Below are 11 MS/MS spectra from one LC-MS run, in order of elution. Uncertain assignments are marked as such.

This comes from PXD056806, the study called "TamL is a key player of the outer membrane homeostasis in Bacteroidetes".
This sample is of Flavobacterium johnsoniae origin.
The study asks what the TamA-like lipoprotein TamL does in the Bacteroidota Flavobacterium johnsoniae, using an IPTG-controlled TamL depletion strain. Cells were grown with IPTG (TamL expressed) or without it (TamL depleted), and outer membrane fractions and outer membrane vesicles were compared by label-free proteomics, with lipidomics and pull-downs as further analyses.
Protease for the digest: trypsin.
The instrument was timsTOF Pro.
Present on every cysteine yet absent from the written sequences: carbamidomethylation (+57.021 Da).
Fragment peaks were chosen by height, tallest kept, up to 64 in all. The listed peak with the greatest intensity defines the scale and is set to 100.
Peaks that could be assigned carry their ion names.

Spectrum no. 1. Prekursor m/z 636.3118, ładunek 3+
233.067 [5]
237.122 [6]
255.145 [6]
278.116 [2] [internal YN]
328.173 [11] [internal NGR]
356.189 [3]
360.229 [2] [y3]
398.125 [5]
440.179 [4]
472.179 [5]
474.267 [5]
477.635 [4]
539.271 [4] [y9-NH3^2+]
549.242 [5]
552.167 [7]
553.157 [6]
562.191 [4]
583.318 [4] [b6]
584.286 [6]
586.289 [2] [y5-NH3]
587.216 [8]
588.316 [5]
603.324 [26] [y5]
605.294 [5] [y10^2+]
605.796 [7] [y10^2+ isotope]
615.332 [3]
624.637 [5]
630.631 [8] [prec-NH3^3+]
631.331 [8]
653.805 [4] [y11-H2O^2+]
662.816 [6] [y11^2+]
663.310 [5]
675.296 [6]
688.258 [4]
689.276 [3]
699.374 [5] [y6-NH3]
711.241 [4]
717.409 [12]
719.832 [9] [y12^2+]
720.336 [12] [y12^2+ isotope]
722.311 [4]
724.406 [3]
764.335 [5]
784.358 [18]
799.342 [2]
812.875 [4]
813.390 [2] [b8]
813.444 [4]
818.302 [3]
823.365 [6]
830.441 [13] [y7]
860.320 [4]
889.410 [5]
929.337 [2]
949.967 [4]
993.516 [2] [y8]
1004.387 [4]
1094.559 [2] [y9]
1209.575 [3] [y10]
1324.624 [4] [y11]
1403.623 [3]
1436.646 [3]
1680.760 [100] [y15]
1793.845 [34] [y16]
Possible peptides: {"LIGGQNN(+0.98)DTYNIENGRK": "98%"}

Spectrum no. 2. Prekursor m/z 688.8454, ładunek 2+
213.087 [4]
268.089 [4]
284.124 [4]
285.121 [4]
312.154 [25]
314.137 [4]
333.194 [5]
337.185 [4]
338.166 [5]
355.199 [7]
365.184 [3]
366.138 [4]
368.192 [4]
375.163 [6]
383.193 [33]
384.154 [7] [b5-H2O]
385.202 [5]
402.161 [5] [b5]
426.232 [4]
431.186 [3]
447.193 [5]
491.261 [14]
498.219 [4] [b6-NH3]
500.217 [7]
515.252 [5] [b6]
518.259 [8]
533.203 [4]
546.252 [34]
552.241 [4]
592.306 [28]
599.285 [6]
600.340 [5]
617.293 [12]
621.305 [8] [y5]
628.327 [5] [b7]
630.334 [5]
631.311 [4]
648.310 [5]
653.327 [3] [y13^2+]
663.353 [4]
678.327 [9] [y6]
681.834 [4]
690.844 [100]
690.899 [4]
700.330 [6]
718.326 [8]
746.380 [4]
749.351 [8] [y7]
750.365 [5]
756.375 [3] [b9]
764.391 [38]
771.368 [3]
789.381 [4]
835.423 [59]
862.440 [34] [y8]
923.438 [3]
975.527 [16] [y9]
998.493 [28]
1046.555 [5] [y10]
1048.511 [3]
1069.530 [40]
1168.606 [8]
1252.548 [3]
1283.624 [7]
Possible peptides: {"AN(+0.98)SGAIIAGSSWNK": "98%"}

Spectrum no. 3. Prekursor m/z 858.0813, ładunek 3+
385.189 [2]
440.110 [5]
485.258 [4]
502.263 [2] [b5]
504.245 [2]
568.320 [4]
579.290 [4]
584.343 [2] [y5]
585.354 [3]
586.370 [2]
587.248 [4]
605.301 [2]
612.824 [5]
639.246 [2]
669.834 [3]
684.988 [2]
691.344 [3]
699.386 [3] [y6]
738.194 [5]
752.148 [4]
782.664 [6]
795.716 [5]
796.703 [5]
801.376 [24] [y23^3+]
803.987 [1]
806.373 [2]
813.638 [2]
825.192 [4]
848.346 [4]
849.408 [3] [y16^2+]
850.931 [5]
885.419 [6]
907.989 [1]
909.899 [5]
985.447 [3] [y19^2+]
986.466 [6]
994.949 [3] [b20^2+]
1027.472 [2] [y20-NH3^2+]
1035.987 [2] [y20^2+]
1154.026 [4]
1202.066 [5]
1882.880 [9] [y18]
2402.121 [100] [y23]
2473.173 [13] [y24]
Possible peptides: {"VAPSFTSNATSTADATDHVDPAQLR": "90%"}

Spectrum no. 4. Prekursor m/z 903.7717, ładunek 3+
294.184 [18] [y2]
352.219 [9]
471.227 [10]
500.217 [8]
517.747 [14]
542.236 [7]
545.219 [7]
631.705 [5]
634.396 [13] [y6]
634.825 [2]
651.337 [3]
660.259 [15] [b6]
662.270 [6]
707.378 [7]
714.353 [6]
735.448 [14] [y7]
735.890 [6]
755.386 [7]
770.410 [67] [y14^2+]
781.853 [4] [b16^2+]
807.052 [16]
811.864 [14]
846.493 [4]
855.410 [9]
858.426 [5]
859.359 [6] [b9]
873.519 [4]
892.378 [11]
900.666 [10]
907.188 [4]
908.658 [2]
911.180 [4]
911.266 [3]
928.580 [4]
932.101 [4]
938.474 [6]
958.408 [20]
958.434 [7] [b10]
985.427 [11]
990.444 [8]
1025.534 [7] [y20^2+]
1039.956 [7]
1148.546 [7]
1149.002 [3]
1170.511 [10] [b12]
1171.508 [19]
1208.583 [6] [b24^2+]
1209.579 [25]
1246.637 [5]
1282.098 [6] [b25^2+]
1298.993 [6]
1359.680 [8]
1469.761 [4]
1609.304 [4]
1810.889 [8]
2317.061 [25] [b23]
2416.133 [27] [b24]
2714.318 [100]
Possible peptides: {"SGDREDAAGVPDAPSHFQHTAGLVFK": "90%"}

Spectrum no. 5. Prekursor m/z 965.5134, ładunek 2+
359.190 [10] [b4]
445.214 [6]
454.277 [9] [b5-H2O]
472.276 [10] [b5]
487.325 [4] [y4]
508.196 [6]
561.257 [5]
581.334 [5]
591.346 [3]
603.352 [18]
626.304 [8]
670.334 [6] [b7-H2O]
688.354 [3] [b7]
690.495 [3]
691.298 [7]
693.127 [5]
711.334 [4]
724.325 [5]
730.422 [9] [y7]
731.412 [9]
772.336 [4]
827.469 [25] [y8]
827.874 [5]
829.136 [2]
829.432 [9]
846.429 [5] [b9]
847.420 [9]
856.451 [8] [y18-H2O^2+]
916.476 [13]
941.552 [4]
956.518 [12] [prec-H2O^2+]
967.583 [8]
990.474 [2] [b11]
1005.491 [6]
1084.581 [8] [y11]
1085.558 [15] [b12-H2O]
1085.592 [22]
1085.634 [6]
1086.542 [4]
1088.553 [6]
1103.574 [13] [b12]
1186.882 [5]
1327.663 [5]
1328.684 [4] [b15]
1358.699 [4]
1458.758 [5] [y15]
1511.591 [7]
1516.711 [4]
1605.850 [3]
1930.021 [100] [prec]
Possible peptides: {"VTGTITDGTGSLPGAN(+0.98)VQIK": "80%", "VTGTITDGTGSLPGANVQ(+0.98)IK": "5%", "anything else": "15%"}
The site of the modification is ambiguous.

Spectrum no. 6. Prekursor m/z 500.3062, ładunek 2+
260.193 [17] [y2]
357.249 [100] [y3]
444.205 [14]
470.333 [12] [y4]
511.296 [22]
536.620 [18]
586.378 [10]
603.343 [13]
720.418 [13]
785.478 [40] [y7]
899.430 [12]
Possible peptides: {"TISIDIPLK": "99%"}

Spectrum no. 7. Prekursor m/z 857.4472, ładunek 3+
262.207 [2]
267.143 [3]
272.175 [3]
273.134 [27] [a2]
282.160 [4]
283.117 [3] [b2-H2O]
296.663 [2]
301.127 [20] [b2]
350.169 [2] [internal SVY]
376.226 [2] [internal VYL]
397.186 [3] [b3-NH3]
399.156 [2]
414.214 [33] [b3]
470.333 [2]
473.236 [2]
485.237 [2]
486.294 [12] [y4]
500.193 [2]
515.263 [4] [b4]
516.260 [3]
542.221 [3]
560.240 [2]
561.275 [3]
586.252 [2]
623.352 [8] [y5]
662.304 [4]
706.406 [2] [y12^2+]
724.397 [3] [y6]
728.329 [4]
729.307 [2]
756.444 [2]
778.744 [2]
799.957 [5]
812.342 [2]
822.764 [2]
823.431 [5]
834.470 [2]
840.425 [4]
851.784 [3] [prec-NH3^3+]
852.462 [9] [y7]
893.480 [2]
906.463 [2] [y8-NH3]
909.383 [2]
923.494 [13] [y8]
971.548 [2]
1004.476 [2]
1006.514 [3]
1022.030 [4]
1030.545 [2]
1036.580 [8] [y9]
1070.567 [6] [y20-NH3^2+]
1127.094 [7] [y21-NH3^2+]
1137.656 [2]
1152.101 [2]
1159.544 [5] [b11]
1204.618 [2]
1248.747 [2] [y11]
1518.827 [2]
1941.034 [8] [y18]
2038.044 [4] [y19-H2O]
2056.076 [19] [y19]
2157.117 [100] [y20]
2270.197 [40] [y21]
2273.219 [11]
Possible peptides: {"NWITN(+0.98)GNTASVYLVIAQTHPELK": "90%"}

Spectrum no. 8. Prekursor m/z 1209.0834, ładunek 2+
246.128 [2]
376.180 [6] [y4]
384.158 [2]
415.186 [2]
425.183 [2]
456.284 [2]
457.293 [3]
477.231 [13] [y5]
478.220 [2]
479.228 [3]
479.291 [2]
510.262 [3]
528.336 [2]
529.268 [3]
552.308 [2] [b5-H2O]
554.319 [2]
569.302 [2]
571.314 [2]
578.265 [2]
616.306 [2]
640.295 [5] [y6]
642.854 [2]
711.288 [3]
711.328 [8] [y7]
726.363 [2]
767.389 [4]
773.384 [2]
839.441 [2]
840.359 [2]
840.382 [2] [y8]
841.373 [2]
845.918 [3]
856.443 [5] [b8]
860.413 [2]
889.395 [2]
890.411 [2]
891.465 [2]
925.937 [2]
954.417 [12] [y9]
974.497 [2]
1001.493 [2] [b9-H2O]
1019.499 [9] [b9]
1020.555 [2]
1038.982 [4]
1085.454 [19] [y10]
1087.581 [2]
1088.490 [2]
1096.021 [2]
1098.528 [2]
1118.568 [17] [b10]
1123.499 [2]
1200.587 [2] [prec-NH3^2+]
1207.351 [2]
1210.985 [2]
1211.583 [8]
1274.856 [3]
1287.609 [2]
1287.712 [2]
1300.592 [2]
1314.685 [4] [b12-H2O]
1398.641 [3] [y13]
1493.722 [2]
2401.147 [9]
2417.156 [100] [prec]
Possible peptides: {"IDLLDASQYVTIMNEAYTN(+0.98)GGK": "50%", "anything else": "50%"}

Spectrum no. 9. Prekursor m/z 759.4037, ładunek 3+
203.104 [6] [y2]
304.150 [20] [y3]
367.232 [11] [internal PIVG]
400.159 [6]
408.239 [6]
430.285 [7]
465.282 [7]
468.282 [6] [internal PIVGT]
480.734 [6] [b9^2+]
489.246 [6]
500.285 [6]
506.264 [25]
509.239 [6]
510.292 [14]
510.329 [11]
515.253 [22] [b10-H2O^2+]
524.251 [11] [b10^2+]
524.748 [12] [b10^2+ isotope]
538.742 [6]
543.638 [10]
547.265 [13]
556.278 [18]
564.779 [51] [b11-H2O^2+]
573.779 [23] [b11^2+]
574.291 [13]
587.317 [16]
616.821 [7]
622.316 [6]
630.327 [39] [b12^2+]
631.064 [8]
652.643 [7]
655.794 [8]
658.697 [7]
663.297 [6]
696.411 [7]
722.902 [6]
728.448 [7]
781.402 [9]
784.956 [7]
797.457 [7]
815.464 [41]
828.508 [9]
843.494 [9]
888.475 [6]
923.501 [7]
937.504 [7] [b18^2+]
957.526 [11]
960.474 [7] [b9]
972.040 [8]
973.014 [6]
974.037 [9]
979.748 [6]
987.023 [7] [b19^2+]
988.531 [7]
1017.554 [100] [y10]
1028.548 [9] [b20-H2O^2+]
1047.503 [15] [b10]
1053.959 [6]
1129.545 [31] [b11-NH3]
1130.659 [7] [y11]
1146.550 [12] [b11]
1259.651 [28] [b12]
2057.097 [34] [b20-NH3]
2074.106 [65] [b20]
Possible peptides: {"TADEKNTSLSVLPIVGTFVTPS": "90%"}

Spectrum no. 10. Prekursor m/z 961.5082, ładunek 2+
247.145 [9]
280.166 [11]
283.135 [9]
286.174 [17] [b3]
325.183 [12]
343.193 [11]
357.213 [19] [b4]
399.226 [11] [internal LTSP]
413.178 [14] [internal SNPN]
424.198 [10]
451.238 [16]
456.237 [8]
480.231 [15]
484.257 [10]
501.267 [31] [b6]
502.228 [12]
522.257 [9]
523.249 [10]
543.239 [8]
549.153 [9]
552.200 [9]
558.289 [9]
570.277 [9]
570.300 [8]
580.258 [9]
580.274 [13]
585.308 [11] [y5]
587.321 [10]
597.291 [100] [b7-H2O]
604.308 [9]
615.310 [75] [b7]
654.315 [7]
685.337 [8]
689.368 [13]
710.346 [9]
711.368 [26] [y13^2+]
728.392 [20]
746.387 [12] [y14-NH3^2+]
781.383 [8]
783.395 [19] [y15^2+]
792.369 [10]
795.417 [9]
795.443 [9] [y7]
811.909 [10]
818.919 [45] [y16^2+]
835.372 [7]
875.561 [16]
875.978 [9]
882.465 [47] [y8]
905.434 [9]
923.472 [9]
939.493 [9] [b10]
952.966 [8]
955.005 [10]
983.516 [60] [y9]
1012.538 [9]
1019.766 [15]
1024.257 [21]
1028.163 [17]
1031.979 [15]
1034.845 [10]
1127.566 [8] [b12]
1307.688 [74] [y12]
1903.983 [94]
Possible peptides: {"TALAGSNPNLTSPLSFGFK": "90%"}

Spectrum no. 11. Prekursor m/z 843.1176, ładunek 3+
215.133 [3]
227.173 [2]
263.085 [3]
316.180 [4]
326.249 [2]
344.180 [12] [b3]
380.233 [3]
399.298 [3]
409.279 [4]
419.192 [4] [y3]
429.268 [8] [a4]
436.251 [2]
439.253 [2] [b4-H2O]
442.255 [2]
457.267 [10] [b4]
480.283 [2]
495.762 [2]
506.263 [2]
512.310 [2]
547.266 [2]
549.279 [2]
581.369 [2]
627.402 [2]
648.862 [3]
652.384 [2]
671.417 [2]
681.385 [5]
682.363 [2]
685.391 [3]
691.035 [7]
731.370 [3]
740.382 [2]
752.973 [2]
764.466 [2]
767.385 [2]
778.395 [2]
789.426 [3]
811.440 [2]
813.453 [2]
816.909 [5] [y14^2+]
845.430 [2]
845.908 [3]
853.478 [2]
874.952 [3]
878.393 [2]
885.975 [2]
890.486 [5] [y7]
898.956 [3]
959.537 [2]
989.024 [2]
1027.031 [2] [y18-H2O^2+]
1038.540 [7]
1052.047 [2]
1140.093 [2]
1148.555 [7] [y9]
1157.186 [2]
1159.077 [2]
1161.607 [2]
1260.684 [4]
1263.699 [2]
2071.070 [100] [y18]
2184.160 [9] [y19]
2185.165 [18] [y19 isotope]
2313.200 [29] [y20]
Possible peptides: {"TIELPLDLTAAQIEEIVMKDER": "90%"}